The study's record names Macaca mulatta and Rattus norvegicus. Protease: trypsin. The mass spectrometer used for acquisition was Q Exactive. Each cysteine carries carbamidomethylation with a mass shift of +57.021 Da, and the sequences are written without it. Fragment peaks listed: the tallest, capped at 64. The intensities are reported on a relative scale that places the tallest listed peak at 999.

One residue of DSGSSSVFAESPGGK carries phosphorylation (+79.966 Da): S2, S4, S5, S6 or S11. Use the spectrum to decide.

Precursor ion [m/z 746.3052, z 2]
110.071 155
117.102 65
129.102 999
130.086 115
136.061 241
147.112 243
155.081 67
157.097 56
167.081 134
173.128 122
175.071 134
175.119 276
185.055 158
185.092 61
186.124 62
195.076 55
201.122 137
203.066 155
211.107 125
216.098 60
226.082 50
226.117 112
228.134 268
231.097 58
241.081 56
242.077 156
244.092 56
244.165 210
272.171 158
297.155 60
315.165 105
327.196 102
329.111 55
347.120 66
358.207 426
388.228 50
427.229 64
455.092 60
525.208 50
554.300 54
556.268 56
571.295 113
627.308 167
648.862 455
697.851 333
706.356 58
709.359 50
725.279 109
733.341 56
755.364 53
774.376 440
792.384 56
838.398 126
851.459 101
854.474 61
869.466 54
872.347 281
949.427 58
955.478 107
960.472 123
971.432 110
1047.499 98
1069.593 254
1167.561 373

The signal assigned to y7 at 725.279, y8 at 872.347 and y9 at 971.432 is compatible with S11 and not with S6. The assignment to S11 agrees with y7 at 725.279, y8 at 872.347 and y9 at 971.432, while the assignment to S5 does not. ion(s): y7 at 725.279, y8 at 872.347 and y9 at 971.432 | fits: S11 | does not fit: S4. Site: S11. Peptide: DSGSSSVFAES(ph)PGGK.

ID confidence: very strong
Fragment assignments:
147.112	y1
358.207	y4
525.208	y5
725.279	y7
872.347	y8
971.432	y9
203.066	b2
347.120	b4
129.102	y1-H2O
130.086	y1-NH3
186.124	y2-H2O
427.229	y5-H3PO4
556.268	y6-H3PO4
627.308	y7-H3PO4
774.376	y8-H3PO4
960.472	y10-H3PO4
1047.499	y11-H3PO4
185.055	b2-H2O
242.077	b3-H2O
329.111	b4-H2O
175.071	a2